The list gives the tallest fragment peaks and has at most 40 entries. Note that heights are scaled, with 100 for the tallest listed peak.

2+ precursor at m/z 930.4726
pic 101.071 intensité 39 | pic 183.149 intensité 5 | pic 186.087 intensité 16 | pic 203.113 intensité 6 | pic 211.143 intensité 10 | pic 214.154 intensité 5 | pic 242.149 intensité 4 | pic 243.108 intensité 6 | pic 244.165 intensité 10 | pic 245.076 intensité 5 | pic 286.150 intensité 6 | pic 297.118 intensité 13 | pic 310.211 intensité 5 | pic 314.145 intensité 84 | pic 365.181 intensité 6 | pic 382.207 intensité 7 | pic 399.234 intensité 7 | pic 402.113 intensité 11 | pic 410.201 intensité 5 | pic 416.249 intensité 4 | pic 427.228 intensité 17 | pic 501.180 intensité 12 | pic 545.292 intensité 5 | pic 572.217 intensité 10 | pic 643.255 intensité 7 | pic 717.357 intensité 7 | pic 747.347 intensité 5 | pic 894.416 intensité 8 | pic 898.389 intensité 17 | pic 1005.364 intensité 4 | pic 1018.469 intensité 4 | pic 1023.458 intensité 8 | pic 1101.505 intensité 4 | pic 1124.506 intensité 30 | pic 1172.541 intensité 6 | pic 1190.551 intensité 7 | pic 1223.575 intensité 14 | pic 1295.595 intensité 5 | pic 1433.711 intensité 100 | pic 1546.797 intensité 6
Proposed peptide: ANQLPLVTEFSDETAPK (prob. 99%)
Calculated mass: 1858.9313 Da
Precursor mass error: -0.3 ppm
Intensity explained: 80%
Bond coverage: 11 of 16
From protein: Protein disulfide-isomerase (LOC116295368, A0A6P8I2E5)
Precursor neutral mass: 1858.931 Da
Peaks accounted for:
mz,ion
101.071,immonium Q
183.149,internal LP-CO
186.087,b2+
211.143,internal LP
214.154,internal QL-CO
242.149,internal QL
243.108,internal NQ
244.165,y2+
245.076,internal DE
286.150,a3+
297.118,b3-NH3+
310.211,internal PLV
314.145,b3+
399.234,a4+
410.201,b4-NH3+
416.249,y4+
427.228,b4+
545.292,y5+
717.357,y13++
747.347,y7+
894.416,y8+
1023.458,y9+
1124.506,y10+
1223.575,y11+
1433.711,y13+
1546.797,y14+

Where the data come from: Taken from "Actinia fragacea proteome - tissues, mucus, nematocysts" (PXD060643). The origin of the sample is Actinia fragacea. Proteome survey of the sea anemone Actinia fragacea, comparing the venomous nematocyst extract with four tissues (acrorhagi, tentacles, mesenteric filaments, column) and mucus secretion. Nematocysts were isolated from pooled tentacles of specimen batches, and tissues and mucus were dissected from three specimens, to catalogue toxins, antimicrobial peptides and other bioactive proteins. Sample conditions: material: nematocysts; extract: SDT buffer protein extract, trypsin digest. Protein cleavage by trypsin. What were the spectra measured on? Q Exactive HF.